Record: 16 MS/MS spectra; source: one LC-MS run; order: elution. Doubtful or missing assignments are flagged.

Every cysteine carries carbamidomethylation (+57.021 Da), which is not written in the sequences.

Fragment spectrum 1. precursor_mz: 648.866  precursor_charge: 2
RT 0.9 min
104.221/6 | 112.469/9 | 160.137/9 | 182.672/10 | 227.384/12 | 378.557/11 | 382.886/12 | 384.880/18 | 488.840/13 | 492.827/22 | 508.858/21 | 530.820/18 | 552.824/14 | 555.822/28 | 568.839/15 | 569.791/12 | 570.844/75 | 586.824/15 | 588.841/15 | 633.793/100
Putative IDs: unknown

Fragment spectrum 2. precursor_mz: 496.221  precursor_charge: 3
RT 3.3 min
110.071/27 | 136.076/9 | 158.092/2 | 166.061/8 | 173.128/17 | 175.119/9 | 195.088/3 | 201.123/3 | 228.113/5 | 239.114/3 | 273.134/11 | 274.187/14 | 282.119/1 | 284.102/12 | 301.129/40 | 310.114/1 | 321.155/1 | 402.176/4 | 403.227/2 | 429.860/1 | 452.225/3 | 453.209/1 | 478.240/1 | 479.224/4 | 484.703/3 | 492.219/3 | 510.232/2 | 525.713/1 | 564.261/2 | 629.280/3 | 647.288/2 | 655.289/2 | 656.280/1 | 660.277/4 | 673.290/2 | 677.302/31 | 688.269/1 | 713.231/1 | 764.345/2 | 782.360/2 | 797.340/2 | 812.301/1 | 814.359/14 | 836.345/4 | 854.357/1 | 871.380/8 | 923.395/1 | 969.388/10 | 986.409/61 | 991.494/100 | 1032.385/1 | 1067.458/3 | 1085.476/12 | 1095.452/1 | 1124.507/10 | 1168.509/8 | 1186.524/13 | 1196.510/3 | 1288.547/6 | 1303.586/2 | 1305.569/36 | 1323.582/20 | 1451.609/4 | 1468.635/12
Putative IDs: no peptide assigned

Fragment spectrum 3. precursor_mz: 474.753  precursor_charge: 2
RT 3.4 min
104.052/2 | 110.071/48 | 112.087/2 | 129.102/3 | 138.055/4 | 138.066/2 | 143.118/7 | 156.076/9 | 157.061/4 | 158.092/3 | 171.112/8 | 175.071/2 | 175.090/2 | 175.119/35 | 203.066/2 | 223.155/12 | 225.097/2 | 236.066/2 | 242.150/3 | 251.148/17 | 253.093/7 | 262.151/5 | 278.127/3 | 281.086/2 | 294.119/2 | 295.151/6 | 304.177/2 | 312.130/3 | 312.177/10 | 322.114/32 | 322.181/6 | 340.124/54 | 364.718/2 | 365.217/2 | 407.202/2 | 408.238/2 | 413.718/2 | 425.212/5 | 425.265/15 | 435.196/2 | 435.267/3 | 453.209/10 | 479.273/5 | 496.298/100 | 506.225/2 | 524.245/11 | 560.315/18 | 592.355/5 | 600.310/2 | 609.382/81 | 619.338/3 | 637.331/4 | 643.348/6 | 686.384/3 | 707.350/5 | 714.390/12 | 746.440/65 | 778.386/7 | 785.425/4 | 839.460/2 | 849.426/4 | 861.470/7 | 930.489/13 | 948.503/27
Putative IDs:
  SDHLALHR | very high, 99%
Modifications: none; Intensity explained: 79%; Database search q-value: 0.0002
Annotation: {"110.07": "Imm-H", "112.09": "Imm-R-NH3", "158.09": "y1-NH3", "175.07": "a2", "175.12": "y1", "203.07": "b2", "223.16": "int HL-CO", "225.10": "int DH-CO", "251.15": "int HL", "253.09": "int DH", "295.15": "y2-NH3", "312.13": "a3", "312.18": "y2", "322.11": "b3-H2O", "340.12": "b3", "408.24": "y3-NH3", "425.21": "a4", "425.27": "y3", "435.20": "b4-H2O", "435.27": "int HLAL", "453.21": "b4", "479.27": "y4-NH3", "496.30": "y4", "524.25": "b5", "592.36": "y5-NH3", "609.38": "y5", "637.33": "b6", "746.44": "y6", "861.47": "y7", "948.50": "precursor"}

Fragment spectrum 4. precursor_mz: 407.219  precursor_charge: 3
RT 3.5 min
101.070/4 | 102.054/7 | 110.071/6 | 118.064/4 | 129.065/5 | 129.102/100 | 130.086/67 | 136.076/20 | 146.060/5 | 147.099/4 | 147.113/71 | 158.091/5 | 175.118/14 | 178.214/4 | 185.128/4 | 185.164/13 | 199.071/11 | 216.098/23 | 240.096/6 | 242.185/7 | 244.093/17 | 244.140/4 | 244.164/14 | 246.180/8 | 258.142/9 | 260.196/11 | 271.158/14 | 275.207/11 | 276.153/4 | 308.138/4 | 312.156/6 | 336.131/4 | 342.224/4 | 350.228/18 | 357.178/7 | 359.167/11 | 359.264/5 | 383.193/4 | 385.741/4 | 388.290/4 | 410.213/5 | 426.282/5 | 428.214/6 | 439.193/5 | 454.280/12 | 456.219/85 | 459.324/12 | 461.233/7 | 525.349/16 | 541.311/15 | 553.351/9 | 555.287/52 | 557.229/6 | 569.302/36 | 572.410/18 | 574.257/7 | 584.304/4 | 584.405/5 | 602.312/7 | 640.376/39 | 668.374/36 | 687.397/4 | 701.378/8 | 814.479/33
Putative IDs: not identified

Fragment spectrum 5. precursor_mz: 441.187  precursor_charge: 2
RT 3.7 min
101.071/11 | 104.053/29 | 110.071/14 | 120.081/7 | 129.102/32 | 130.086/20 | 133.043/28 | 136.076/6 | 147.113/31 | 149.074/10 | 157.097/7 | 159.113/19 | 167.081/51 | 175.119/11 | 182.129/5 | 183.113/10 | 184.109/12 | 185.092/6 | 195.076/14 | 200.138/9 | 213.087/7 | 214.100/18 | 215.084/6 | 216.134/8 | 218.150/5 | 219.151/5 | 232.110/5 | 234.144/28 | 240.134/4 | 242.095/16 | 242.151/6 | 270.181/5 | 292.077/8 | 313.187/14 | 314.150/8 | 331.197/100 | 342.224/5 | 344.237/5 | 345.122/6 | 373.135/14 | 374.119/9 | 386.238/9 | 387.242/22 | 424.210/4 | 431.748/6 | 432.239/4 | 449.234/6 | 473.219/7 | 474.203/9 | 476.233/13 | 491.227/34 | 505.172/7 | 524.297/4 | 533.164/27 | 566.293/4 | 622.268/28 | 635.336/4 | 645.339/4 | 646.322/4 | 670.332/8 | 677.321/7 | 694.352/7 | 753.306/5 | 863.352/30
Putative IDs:
  QMMCPSK | very high, 99%
Modifications: only the fixed ones; Intensity explained: 62%; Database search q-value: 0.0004
Annotation: {"101.07": "a1", "104.05": "Imm-M", "129.10": "y1-H2O", "130.09": "y1-NH3", "133.04": "Imm-C(cam)", "147.11": "y1", "157.10": "int PS-CO", "167.08": "int PS-H2O", "185.09": "int PS", "216.13": "y2-H2O", "232.11": "a2", "234.14": "y2", "242.10": "b2-H2O", "292.08": "int MC", "313.19": "y3-H2O", "331.20": "y3", "345.12": "int CPS", "373.14": "b3-H2O", "374.12": "b3-NH3", "473.22": "y4-H2O", "474.20": "y4-NH3", "491.23": "y4", "533.16": "b4-H2O", "622.27": "y5", "753.31": "y6"}

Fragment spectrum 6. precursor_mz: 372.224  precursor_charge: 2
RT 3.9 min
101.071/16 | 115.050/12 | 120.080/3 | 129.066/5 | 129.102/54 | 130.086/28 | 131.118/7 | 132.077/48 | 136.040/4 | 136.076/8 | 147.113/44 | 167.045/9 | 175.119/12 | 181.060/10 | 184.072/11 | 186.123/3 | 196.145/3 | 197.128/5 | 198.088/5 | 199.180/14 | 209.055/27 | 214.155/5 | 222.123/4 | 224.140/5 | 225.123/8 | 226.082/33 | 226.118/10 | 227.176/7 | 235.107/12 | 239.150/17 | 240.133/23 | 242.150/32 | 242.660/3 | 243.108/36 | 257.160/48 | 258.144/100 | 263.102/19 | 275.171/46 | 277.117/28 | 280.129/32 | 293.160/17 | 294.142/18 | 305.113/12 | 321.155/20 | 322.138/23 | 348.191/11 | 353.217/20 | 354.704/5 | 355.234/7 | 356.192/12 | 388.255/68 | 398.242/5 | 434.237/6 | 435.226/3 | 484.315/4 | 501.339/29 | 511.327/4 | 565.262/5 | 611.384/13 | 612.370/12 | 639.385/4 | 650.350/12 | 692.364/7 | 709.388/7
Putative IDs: unassigned

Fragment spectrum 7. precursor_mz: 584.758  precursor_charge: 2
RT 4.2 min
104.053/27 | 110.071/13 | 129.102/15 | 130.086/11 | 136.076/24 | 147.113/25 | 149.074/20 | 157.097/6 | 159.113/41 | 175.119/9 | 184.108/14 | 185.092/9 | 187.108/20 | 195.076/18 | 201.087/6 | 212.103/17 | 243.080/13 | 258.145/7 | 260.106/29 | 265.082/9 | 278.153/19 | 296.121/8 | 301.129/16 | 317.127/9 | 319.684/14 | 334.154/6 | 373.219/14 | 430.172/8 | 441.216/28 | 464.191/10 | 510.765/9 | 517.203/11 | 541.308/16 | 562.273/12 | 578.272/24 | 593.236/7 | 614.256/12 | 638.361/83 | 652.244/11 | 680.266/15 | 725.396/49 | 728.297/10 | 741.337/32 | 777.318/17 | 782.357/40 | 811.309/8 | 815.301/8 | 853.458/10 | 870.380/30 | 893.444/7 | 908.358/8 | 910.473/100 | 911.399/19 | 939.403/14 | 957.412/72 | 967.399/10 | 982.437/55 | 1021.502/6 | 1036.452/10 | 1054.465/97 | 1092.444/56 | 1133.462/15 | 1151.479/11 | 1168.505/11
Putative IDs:
  NPSEYHYMK | very high, 99%
Modifications: none; Intensity explained: 42%; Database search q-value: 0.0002
Annotation: {"104.05": "Imm-M", "110.07": "Imm-H", "129.10": "y1-H2O", "130.09": "y1-NH3", "136.08": "Imm-Y", "147.11": "y1", "184.11": "a2", "195.08": "b2-NH3", "212.10": "b2", "278.15": "y2", "430.17": "int EYH", "441.22": "y3", "464.19": "int YHY", "517.20": "int SEYH", "578.27": "y4", "593.24": "int EYHY", "614.26": "int PSEYH", "728.30": "b6", "741.34": "y5", "777.32": "int PSEYHY", "870.38": "y6", "939.40": "y7-H2O", "957.41": "y7", "1036.45": "y8-H2O", "1054.47": "y8", "1168.51": "precursor"}

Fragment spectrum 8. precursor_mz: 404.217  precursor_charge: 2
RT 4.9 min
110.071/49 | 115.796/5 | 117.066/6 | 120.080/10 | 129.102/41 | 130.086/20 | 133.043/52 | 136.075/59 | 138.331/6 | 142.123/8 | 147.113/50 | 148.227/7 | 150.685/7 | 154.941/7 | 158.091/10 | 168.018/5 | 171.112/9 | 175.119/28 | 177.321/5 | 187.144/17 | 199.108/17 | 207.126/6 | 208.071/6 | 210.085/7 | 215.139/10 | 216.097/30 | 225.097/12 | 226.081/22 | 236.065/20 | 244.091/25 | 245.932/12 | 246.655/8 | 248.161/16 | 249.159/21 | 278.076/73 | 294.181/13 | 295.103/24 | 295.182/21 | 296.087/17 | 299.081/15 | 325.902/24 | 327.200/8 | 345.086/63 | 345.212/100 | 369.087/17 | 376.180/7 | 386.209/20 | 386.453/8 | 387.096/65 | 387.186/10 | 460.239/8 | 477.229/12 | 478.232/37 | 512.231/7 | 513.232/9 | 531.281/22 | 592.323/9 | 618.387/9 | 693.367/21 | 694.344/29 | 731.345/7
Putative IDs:
  IYADPTK | very high, 98%
Modifications: none; Intensity explained: 29%; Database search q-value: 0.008
Annotation: {"129.10": "y1-H2O", "130.09": "y1-NH3", "136.08": "Imm-Y", "147.11": "y1", "248.16": "y2", "249.16": "a2", "327.20": "y3-H2O", "345.21": "y3", "460.24": "y4", "531.28": "y5", "694.34": "y6"}

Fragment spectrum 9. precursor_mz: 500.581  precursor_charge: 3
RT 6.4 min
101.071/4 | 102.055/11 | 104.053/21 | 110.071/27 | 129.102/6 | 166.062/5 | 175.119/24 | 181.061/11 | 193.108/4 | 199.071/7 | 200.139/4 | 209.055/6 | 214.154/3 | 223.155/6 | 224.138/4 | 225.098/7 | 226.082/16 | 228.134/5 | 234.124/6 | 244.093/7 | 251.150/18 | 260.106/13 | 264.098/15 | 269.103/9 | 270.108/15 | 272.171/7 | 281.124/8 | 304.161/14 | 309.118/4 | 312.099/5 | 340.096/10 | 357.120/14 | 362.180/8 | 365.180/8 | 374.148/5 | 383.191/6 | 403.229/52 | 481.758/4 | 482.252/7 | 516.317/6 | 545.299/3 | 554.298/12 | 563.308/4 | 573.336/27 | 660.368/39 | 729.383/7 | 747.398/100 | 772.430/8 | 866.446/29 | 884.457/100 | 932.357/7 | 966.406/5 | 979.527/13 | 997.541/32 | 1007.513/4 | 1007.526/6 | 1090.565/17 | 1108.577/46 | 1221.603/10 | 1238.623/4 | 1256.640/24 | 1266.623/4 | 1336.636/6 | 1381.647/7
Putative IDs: no confident match

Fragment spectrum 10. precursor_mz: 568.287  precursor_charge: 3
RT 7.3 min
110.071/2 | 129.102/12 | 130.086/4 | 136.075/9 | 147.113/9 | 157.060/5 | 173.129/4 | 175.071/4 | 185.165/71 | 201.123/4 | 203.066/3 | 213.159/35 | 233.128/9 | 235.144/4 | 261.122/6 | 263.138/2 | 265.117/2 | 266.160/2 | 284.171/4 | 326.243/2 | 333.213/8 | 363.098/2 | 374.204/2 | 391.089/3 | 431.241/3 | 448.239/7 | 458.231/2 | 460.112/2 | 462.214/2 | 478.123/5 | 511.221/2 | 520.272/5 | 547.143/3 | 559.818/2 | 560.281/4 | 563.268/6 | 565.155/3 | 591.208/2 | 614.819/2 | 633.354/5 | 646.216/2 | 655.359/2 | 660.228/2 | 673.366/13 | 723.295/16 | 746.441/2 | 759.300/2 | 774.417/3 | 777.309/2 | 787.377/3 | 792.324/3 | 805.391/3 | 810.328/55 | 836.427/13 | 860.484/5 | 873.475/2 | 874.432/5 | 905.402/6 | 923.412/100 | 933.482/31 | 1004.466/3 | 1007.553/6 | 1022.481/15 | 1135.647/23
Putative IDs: no confident match
Several fragments fit a peptide of similar m/z: IVLSCDDSVK/2 at m/z 568.29, with y1 147.11, b2 213.16, b3 326.24, y3 333.21, y4 448.24, y5 563.27, y6 723.30, y7 810.33, y8 923.41, y9 1022.48

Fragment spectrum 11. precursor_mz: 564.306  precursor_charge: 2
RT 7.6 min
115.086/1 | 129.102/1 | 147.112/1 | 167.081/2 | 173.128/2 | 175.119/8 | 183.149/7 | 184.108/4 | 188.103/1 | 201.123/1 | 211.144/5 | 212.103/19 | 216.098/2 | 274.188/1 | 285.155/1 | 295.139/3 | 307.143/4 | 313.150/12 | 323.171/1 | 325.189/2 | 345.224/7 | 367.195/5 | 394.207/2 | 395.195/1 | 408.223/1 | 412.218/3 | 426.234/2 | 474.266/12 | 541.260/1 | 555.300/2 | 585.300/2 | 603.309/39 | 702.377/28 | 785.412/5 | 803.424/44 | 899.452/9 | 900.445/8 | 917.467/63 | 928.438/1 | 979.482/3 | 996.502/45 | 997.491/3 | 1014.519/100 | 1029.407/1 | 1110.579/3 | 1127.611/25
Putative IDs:
  IPNTVEEAVR | very high, 99%
Modifications: none; Intensity explained: 89%; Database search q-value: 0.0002
Annotation: {"173.13": "int TV-CO", "175.12": "y1", "183.15": "a2", "184.11": "int PN-CO", "188.10": "int NT-CO", "201.12": "int TV", "211.14": "b2", "212.10": "int PN", "216.10": "int NT", "274.19": "y2", "295.14": "int PNT-H2O", "313.15": "int PNT", "325.19": "b3", "345.22": "y3", "408.22": "b4-H2O", "412.22": "int PNTV", "426.23": "b4", "474.27": "y4", "541.26": "int PNTVE", "555.30": "precursor-H2O 2+", "585.30": "y5-H2O", "603.31": "y5", "702.38": "y6", "785.41": "y7-H2O", "803.42": "y7", "899.45": "y8-H2O", "900.45": "y8-NH3", "917.47": "y8", "996.50": "y9-H2O", "997.49": "y9-NH3", "1014.52": "y9"}

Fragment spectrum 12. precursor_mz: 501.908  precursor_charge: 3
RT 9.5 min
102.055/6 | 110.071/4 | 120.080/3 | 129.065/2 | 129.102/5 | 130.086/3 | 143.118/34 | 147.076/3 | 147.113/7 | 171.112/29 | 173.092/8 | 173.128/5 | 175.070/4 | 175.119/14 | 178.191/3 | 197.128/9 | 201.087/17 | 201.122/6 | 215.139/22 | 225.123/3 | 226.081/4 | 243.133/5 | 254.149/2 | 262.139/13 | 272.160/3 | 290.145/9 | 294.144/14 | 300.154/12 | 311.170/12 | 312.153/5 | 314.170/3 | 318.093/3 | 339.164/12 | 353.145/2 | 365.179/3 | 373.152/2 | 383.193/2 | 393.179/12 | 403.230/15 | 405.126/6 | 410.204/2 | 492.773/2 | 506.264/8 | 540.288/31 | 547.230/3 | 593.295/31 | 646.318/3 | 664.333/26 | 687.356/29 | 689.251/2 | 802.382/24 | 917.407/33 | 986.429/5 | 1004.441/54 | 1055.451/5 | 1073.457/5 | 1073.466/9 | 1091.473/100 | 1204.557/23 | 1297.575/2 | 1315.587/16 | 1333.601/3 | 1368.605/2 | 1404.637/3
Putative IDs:
  VAELSSDDFHLDR | very high, 99%
Modifications: none; Intensity explained: 74%; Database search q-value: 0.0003
Annotation: {"102.06": "Imm-E", "110.07": "Imm-H", "120.08": "Imm-F", "143.12": "a2", "147.08": "int SS-CO", "171.11": "b2", "173.09": "int AE-CO", "173.13": "int LS-CO", "175.07": "int SS", "175.12": "y1", "201.09": "int AE", "201.12": "int LS", "215.14": "int EL-CO", "225.12": "int EL-H2O", "243.13": "int EL", "272.16": "a3", "290.15": "y2", "300.15": "b3", "314.17": "int AEL", "318.09": "int SDD", "393.18": "y6-NH3 2+", "403.23": "y3", "405.13": "int SSDD", "540.29": "y4", "687.36": "y5", "802.38": "y6", "917.41": "y7", "986.43": "y8-H2O", "1004.44": "y8", "1073.47": "y9-H2O", "1091.47": "y9", "1204.56": "y10", "1315.59": "y11-H2O", "1333.60": "y11", "1404.64": "y12"}

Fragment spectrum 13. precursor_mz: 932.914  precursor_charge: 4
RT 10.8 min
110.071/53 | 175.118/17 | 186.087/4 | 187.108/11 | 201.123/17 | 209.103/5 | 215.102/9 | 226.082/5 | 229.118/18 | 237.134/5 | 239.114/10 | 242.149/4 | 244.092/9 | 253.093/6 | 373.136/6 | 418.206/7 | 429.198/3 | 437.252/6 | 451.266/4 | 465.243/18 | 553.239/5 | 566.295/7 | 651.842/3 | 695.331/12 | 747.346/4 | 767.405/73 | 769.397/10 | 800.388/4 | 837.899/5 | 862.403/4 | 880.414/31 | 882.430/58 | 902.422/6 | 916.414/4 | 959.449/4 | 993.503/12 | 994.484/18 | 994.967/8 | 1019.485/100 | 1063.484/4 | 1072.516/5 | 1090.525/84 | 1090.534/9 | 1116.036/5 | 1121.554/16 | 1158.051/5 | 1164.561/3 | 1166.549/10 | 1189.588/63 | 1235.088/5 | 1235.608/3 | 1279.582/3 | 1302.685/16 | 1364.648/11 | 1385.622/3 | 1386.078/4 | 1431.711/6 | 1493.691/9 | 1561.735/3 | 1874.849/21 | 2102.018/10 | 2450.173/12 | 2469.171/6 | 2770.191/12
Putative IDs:
  DVVDLCKEPGESDCHLAEVWCGSERPVADNER | high, 90%
Modifications: only the fixed ones; Intensity explained: 17%; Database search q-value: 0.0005
Annotation: {"110.07": "Imm-H", "175.12": "y1", "187.11": "a2", "215.10": "b2", "418.21": "y3", "429.20": "b4", "800.39": "y7", "837.90": "y14 2+", "902.42": "y15 2+", "959.45": "b8", "1874.85": "y16", "2770.19": "y24"}

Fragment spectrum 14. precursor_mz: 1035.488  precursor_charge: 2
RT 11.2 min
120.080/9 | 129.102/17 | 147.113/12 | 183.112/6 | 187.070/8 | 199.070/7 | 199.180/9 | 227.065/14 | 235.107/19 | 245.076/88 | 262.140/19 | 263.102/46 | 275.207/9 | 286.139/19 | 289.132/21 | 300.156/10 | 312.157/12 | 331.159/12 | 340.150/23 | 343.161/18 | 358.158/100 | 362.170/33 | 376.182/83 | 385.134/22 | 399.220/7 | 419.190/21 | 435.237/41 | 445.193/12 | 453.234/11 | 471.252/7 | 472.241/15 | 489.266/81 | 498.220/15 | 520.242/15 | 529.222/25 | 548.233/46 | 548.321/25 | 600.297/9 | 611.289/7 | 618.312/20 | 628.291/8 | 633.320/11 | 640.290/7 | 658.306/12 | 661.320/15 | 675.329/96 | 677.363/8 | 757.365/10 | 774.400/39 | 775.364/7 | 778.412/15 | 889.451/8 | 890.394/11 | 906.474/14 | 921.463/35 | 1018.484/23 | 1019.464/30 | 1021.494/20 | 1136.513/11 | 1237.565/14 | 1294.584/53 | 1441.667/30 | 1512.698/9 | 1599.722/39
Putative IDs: unidentified

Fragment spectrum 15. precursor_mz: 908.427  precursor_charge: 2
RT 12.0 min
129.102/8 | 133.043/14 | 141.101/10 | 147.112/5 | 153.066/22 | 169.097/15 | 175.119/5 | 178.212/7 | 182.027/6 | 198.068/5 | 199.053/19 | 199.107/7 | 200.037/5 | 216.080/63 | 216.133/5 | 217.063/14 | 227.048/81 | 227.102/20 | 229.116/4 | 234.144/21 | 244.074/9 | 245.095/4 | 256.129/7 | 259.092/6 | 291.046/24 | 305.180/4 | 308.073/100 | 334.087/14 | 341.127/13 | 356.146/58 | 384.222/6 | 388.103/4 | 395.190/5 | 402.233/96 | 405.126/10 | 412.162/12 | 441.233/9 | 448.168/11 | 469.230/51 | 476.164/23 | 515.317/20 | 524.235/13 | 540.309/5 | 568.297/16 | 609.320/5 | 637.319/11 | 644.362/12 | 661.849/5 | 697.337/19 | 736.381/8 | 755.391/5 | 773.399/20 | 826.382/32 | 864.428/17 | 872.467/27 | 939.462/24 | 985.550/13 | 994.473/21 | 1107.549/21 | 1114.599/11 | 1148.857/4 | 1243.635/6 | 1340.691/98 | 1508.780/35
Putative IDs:
  CM[Oxidation]PAPEEIVEELPASK | very high, 99%
Modifications: oxidation on M2; Intensity explained: 67%; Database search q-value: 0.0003
Annotation: {"129.10": "y1-H2O", "133.04": "a1", "141.10": "int PA-CO", "147.11": "y1", "169.10": "int PA", "199.11": "int PE-CO", "216.13": "y2-H2O", "227.10": "int PE", "229.12": "int VE", "234.14": "y2", "244.07": "b2-CH4SO", "245.10": "int M[Oxidation]P", "256.13": "int PAS", "259.09": "int EE", "305.18": "y3", "308.07": "b2", "341.13": "b3-CH4SO", "356.15": "int PEE", "384.22": "y4-H2O", "395.19": "int PAPE", "402.23": "y4", "405.13": "b3", "412.16": "b4-CH4SO", "448.17": "a4", "469.23": "int PEEI", "476.16": "b4", "515.32": "y5", "524.24": "int PAPEE", "568.30": "int PEEIV", "637.32": "int PAPEEI", "644.36": "y6", "661.85": "y12-H2O 2+", "697.34": "int PEEIVE", "755.39": "y7-H2O", "773.40": "y7", "872.47": "y8", "985.55": "y9", "1114.60": "y10", "1243.64": "y11", "1340.69": "y12", "1508.78": "y14"}

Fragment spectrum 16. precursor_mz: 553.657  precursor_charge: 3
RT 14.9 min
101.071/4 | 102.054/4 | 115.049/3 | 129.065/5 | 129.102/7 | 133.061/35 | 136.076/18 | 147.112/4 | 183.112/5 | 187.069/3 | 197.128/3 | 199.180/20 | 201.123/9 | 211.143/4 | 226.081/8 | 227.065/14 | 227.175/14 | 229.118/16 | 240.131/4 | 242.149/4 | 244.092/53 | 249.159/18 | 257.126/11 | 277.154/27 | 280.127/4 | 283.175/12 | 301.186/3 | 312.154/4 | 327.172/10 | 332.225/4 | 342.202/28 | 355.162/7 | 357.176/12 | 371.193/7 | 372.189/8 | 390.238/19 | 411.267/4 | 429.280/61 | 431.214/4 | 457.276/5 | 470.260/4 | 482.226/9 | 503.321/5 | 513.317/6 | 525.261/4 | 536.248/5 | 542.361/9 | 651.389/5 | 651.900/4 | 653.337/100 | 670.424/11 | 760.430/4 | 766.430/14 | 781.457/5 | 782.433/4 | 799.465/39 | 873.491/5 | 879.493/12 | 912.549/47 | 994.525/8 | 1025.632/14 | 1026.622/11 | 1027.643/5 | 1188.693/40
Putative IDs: unassigned

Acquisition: Protein cleavage by trypsin. The measurements were made on Orbitrap Fusion Lumos.